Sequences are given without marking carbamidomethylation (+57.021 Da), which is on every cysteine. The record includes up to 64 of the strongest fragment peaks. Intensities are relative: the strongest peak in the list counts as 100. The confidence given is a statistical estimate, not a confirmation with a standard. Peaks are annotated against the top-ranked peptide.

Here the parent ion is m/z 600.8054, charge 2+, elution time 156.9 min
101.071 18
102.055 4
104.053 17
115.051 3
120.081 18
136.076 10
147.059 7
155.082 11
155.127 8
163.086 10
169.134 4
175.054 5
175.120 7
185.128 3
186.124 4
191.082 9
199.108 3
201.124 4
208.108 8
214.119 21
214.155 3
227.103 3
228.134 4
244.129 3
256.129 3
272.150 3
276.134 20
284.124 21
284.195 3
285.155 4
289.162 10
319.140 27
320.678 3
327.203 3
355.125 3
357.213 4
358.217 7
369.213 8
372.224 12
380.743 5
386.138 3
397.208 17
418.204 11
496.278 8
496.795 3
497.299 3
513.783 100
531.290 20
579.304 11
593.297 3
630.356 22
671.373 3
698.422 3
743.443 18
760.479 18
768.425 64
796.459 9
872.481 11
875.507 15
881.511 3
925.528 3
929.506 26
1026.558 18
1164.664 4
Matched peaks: y1 +R at 175.120, y2 +N at 289.162, y3 +E at 418.204, y4 +L at 531.290, y5 +V at 630.356, y6 +L at 743.443, y6^2+ at 372.224, y7 +E at 872.481, y8 +G at 929.506, y9 +P at 1026.558, y9^2+ at 513.783, b1 +(carb)-M at 175.054, a1 at 147.059, int PGE at 284.124, int PGEL at 397.208, int PGELV at 496.278, imm E at 102.055, imm M at 104.053
ID: (carb)-MPGELVLENR
Est. probability: 0.99
Also possible: nothing close
Calculated monoisotopic mass: 1199.5969 Da
Error: -0.5 ppm
Bonds covered: 9 of 9
Source protein: La-related protein 4 (LARP4, Q71RC2)
Taxon: Homo sapiens
Measured neutral mass: 1199.596 Da
Residues the ladder does not order: none

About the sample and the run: Sample organism: Homo sapiens. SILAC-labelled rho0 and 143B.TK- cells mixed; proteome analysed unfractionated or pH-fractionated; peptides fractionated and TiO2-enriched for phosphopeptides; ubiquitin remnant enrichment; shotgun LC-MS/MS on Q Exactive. Recorded for this sample: material: cells; strain: 143B.TK- and its rho0 derivative (mixed); method: SILAC labelling, Q Exactive; silac mix: rho0 cells versus parental 143B.TK- cells. The proteins underwent trypsin digestion. The method of fragmentation was HCD.